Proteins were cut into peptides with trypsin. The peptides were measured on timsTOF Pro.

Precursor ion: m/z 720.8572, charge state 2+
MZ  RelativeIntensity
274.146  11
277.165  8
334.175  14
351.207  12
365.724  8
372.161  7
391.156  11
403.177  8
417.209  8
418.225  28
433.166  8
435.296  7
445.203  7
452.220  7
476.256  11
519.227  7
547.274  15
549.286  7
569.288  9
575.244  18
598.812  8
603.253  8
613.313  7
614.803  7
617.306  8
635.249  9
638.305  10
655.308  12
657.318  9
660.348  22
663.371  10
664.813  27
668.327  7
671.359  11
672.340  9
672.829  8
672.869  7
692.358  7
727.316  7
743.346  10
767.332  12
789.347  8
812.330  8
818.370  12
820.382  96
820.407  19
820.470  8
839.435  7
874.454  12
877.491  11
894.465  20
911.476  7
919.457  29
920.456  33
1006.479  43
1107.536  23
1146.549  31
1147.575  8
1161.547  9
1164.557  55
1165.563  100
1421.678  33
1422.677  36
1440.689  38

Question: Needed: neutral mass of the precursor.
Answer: 1439.700 Da, found by subtracting 1.00728 from the m/z and multiplying the difference by 2.

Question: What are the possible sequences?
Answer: IYGTSVC[Carbamidomethyl]IEAEAK (almost certain)

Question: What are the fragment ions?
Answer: 820.382 -> y7; 1164.557 -> y11; 1006.479 -> y9; 920.456 -> y8 isotope; 1146.549 -> y11-H2O; 919.457 -> y8; 418.225 -> y4; 1107.536 -> y10; 660.348 -> y6; 547.274 -> y5; 334.175 -> b3; 655.308 -> y12-H2O²⁺; 417.209 -> b4-H2O